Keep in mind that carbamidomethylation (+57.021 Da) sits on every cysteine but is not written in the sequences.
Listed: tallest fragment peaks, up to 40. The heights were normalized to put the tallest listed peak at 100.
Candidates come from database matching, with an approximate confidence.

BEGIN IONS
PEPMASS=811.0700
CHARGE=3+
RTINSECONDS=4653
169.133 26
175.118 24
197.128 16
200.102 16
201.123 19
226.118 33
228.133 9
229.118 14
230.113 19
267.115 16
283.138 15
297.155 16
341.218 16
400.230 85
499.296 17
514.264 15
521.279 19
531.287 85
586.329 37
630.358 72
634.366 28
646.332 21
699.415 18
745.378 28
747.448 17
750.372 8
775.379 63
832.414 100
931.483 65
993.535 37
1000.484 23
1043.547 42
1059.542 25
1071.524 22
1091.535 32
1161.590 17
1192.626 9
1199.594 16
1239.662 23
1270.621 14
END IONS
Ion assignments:
int(VP-CO) 169.13
y1 175.12
int(VP) 197.13
int(QA) 200.10
int(PQ) 226.12
int(QV) 228.13
int(TQ) 230.11
int(PQA) 297.16
y5-NH3 514.26
y5 531.29
y6 630.36
b5 646.33
y7 745.38
b13²⁺ 750.37
b6 775.38
y8 832.41
y9 931.48
b8 1000.48
y10 1059.54
b9 1071.52
y20²⁺ 1091.54
b10 1199.59
b11 1270.62
Proposed peptide: FTFHLEPQAQATQVSDVPATSR isolated at M+1
Probability: 90%
Formula: C107H164N30O35 | Monoisotopic mass: 2429.1975 Da | Explained intensity: 64%

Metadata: organism=Homo sapiens. Conditions of this sample: material: cultured cells; fraction: HILIC fraction 14. The proteins were cleaved with trypsin. How were the ions fragmented? By HCD.